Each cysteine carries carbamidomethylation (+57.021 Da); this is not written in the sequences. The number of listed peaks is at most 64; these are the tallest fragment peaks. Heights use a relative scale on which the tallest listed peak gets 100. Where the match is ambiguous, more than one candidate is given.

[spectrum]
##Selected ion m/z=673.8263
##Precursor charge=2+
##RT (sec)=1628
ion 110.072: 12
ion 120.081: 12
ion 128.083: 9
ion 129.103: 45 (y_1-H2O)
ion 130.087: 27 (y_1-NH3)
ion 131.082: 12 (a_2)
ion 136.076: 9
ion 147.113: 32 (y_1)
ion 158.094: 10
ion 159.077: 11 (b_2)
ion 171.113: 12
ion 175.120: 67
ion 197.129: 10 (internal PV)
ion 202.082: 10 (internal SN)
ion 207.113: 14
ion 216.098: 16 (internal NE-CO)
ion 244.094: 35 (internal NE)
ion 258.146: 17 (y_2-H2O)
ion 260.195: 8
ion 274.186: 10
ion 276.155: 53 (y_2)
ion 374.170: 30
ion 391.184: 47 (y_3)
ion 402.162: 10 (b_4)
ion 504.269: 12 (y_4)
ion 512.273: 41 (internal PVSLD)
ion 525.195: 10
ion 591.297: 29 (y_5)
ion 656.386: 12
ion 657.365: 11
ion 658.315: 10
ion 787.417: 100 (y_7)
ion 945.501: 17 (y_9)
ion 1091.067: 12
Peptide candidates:
  ASNEGTPVSLDEK (confidence 99%)
Chemical formula: C55H91N15O24
Calculated mass: 1345.6361 Da
Error: +1.4 ppm
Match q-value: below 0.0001
Observed mass: 1345.638 Da

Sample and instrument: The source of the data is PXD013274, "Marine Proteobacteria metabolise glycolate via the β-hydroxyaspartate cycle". Derived from Paracoccus denitrificans PD1222. Conditions of this sample: strain: PD1222; material: cells; time: mid-exponential phase; extract: SDS lysate, tryptic peptides (SP3). Digestion was done with trypsin. The mass spectrometer was Q Exactive.